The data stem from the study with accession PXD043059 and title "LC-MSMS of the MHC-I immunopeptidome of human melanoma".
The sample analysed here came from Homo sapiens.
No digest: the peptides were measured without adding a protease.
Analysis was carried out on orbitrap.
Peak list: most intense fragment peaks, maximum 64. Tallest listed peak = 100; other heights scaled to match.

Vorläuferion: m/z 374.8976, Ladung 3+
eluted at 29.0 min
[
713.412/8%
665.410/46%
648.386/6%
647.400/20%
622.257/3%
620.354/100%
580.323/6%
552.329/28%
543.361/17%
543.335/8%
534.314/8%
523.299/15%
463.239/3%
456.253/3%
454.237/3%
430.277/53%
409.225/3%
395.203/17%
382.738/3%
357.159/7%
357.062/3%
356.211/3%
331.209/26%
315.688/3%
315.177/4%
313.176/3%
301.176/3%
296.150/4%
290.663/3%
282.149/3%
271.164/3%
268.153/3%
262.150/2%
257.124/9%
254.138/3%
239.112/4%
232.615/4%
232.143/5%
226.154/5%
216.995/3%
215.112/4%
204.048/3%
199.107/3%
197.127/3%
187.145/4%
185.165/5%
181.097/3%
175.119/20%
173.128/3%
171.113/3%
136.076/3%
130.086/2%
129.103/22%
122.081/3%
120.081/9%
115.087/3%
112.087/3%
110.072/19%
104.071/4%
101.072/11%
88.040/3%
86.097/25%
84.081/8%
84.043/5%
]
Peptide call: HTKNVLVVGR, probability 0.99
PTMs: none; Molecular formula: C49H87N17O13; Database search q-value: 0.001; Species: Homo sapiens; Order not shown by the fragments: H1-T2, K3-V5
Explained peaks: Imm-K-NH3 = 84.081; Imm-L/I = 86.097; Imm-H = 110.072; Imm-R-NH3 = 112.087; y1 = 175.119; y2-NH3 = 215.112; y2 = 232.143; b4-NH3^2 = 232.615; b2 = 239.112; b5-NH3^2 = 282.149; b5^2 = 290.663; y3 = 331.209; y4 = 430.277; b4-H2O = 463.239; y5 = 543.361; a5 = 552.329; b5 = 580.323